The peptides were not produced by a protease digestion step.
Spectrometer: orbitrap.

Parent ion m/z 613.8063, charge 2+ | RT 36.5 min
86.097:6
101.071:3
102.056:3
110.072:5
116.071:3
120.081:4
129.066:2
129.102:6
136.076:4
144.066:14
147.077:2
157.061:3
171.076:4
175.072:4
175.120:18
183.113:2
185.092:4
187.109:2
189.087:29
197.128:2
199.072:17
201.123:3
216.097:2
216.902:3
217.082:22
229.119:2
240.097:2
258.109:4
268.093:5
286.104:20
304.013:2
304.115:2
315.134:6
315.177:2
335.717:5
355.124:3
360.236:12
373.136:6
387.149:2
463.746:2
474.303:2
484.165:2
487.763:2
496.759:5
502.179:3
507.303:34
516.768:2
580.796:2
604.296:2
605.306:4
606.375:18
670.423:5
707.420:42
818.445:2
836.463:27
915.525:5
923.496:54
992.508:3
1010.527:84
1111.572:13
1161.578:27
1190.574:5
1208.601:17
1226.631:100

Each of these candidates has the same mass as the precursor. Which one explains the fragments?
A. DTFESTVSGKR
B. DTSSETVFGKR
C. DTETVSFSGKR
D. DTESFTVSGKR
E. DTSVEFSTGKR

Final answer: B, DTSSETVFGKR. How many b and y ions match? 5 for A, 11 for B, 5 for C, 5 for D and 7 for E.

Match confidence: near certain, 99%
Marked peaks: 1010.527 is y9 | 923.496 is y8 | 707.420 is y6 | 507.303 is y4 | 189.087 is a2 | 836.463 is y7 | 217.082 is b2 | 286.104 is b3-18 | 606.375 is y5 | 175.120 is y1 | 199.072 is b2-18 | 1111.572 is y10 | 360.236 is y3 | 373.136 is b4-18 | 496.759 is y9-18^2 | 175.072 is int SS | 120.081 is imm(F) | 157.061 is int SS-18 | 201.123 is int TV | 502.179 is b5-18 | 102.056 is imm(E) | 147.077 is int SS-28 | 304.115 is b3 | 818.445 is y7-18 | 183.113 is int TV-18